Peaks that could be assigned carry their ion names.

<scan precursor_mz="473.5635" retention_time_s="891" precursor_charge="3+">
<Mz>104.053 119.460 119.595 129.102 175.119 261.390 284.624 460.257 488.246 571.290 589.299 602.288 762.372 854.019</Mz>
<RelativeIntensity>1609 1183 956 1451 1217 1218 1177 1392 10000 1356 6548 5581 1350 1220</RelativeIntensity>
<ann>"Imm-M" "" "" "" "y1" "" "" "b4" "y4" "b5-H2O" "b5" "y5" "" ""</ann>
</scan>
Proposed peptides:
- KMSLEPMNPSER, fairly high, 90%
Elemental formula: C58H99N17O20S2
Calculated monoisotopic mass: 1417.6694 Da
Organism: Eubacterium maltosivorans
Neutral mass: 1417.669 Da

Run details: This one is from Eubacterium maltosivorans. Cell pellets were sonicated, reduced (DTT), denatured (urea), alkylated (acrylamide), cleaned up by PAC on speedbeads, trypsin-digested overnight; peptides analysed by nanoLC-MS/MS on an Orbitrap Exploris 480. Sample conditions: material: cells; medium: basal medium with 2.5 g/L peptone and 2.5 g/L yeast extract; treatment: carnitine; dose: 20 mM; time: late exponential phase. Enzyme: trypsin. These are HCD spectra acquired on Orbitrap Exploris 480.